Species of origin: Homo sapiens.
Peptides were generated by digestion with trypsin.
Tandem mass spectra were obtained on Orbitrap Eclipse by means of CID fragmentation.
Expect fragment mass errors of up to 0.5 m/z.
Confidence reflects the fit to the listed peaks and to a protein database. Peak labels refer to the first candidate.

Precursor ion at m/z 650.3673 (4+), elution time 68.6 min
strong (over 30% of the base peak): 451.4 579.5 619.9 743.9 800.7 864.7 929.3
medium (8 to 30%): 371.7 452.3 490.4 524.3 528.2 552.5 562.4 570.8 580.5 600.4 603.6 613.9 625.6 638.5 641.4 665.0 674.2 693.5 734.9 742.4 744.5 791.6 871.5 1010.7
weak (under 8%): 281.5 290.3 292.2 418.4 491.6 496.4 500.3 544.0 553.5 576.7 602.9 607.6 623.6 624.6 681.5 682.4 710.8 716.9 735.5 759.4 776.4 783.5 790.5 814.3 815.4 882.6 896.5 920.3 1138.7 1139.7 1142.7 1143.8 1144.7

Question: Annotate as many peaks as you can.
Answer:
  290.3 y2++
  451.4 y1
  452.3 y1 M+1
  562.4 y2-NH3
  579.5 y2
  580.5 y2 M+1
  600.4 b7++
  665.0 b8++
  693.5 b9++
  734.9 b10-H2O++
  742.4 y3
  743.9 b10++
  791.6 b11-H2O++
  800.7 b11++
  864.7 b12++
  871.5 y4
  929.3 b13++
  1010.7 b14++

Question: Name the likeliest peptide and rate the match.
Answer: [TMTpro]-RQLQQLQEGTLQEYQK[TMTpro], 99%

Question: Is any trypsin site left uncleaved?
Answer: Missed after R1; count 1.

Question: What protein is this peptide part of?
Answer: Sin3 histone deacetylase corepressor complex component SDS3 (SUDS3, Q9H7L9), residues 82 to 97.